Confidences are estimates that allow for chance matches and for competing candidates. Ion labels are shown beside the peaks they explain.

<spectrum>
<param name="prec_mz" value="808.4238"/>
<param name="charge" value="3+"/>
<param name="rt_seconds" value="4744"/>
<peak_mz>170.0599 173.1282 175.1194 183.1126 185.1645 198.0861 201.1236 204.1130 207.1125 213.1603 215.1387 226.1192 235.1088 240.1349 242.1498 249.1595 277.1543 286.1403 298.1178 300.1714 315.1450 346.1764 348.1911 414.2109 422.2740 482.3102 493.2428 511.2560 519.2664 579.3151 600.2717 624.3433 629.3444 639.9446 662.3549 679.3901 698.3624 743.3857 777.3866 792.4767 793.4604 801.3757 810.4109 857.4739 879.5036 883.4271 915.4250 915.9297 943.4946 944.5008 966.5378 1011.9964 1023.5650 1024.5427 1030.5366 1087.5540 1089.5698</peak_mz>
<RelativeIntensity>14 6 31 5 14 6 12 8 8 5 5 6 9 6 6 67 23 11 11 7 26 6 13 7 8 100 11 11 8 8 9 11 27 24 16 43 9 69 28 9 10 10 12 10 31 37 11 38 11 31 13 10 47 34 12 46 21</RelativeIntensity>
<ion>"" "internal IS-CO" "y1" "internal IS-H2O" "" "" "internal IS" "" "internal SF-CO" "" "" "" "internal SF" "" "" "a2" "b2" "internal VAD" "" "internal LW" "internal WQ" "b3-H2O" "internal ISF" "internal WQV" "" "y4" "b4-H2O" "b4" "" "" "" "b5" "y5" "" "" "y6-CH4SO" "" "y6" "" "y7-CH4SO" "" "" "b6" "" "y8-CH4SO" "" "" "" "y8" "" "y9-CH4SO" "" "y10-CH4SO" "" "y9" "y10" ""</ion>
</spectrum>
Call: YISFLWQVADLGSSLNM(ox)PPLR (99%)
Modifications: oxidation on M17 | Chemical formula: C112H171N27O31S | Theoretical neutral mass: 2422.2355 Da | Mass error: +5.8 ppm | Share of listed intensity explained: 63% | Backbone bonds with an ion: 11 of 20 | From protein: Ubiquitin carboxyl-terminal hydrolase 9X (USP9X, Q93008) | Residues: 1017-1037 | Organism: Homo sapiens | Measured neutral mass: 2422.250 Da | Order not shown by the fragments: Y1-I2, S3-F4, Q7-L11, S14-L15, P18-L20

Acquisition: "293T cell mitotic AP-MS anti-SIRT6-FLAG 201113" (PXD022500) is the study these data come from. Source organism: Homo sapiens. The sample: strain: HEK293T; material: cells; treatment: paclitaxel (mitotic arrest); time: mitosis; medium: DMEM with 10% fetal bovine serum; extract: anti-FLAG immunoprecipitation, in-gel digest. The peptides result from digestion with trypsin. Mass spectrometer: Q Exactive HF. Fragmentation method: HCD.